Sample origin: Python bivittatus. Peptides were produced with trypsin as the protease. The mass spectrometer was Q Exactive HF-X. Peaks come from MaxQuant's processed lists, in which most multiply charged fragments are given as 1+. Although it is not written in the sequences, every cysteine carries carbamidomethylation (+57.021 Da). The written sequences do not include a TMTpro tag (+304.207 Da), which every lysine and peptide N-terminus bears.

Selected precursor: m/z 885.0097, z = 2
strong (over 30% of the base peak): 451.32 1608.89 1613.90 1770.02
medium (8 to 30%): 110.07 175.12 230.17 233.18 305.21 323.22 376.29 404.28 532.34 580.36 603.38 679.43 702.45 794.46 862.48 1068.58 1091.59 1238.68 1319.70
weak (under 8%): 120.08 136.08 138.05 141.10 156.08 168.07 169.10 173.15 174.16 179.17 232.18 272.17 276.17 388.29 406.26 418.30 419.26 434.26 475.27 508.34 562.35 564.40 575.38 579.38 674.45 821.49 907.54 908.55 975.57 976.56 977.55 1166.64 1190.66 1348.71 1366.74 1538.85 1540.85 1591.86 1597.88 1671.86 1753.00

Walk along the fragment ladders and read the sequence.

The 2+ precursor at m/z 885.0097 corresponds to a neutral mass of 1768.005 Da.

With water plus a proton (19.018) as the starting point, the y ladder from the C-terminus reads:
y1 451.32: +432.30 = K(+304.21)
y2 580.36: +129.04 = E
y3 679.43: +99.07 = V
y4 794.46: +115.03 = D
y5 907.54: +113.08 = L/I
y7 1166.64: +259.10 = perhaps C(+57.02) + V, or M + Q (order unknown)
Delta (MH+ - last y): 602.37 = a gap of unknown composition

b ladder as read from the N-terminus, with a proton (1.007) as the base:
b1 404.28: +403.27 = V with the terminal +304.21
b2 532.34: +128.06 = Q
b3 603.38: +71.04 = A
b4 702.45: +99.07 = V
b5 862.48: +160.03 = C(+57.02)
b6 975.57: +113.09 = L/I

It matches VQAVCIDVEK, which is 1768.005 Da by calculation. The masses do not tell L from I, so that choice is not read from the ladders.

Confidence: high
Matched peaks: 451.32 = y1, 404.28 = b1, 305.21 = intact tag, 603.38 = b3, 702.45 = b4, 679.43 = y3, 532.34 = b2, 580.36 = y2, 376.29 = a1, 862.48 = b5, 794.46 = y4, 1166.64 = y7, 1348.71 = y9-NH3, 674.45 = a4, 975.57 = b6, 575.38 = a3, 907.54 = y5, 562.35 = y2-H2O